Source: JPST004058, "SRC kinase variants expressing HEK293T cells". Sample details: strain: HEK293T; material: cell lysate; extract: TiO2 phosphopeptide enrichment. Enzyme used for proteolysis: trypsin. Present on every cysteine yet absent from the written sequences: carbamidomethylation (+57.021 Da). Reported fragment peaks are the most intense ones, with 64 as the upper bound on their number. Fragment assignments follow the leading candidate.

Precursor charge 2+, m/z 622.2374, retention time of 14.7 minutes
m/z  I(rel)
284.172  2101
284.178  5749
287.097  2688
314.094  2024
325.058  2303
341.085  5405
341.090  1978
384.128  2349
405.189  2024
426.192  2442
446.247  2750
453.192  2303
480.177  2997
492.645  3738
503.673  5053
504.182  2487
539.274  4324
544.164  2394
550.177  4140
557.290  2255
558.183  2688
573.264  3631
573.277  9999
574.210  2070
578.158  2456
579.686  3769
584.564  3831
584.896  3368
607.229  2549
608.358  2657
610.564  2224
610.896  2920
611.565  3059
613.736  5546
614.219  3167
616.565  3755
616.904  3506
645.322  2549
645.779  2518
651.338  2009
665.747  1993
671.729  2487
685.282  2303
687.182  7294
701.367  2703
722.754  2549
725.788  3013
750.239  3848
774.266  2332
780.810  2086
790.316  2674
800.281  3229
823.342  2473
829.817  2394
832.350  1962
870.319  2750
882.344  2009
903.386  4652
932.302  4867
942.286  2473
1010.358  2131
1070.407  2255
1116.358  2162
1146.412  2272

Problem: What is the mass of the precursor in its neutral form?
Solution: Mass (neutral) 1242.460 Da, computed as (m/z − 1.00728) × 2.

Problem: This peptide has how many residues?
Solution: A total of 9 residues.

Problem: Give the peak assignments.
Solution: y2 (284.172); y4 (557.290); y6 (832.350); y7 (903.386); y8 (1146.412); b2 (341.090); b5 (687.182); b6 (800.281); y3-H2O (426.192); y4-H2O (539.274); b7-H2O (942.286); a3 (384.128)

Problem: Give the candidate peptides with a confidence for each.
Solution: PY(ph)ACDICHK, probability 99%

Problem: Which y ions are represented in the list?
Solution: y2, y4, y6, y7 and y8.

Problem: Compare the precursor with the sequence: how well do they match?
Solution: The m/z calculates to 622.2354, so the error is +3.2 ppm.